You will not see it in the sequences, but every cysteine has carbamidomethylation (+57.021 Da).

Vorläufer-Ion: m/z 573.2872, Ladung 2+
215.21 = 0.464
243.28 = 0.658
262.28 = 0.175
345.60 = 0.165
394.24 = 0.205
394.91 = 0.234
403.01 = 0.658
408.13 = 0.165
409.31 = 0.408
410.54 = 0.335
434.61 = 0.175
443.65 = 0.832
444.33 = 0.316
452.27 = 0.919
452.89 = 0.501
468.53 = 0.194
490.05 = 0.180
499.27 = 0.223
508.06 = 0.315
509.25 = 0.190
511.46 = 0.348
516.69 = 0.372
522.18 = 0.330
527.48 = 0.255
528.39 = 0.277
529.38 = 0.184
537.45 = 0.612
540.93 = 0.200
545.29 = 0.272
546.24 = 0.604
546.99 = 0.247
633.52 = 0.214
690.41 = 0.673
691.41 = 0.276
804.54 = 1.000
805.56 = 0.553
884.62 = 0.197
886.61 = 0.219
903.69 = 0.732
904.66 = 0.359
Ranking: {"LEVNGSHFSR": 0.99}
Modified residues: none; Molecular formula: C49H76N16O16; Calculated mass: 1144.5625 Da; Intensity explained: 57%; Bonds covered: 8 of 9; Protein: Protein timeless (tim, P49021); Residues: 1333-1342; Organism: Drosophila melanogaster; Neutral mass: 1144.560 Da
Ion assignments: a2 215.21, b2 243.28, y2 262.28, y7(2+) 403.01, y3 409.31, y8(2+) 452.27, y9(2+) 516.69, y4-H2O 528.39, y4 546.24, y5 633.52, y6 690.41, y6 iso1 691.41, y7 804.54, y7 iso1 805.56, b8 884.62, y8-NH3 886.61, y8 903.69, y8 iso1 904.66

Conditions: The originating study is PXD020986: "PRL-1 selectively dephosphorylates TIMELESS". The sample was taken from Drosophila melanogaster. Conditions of this sample: strain: S2; material: cells, immunoprecipitated gel band. The protease here was trypsin. Instrument: LTQ Orbitrap Elite, CID. Fragment masses are of low resolution, good to about 0.5 m/z.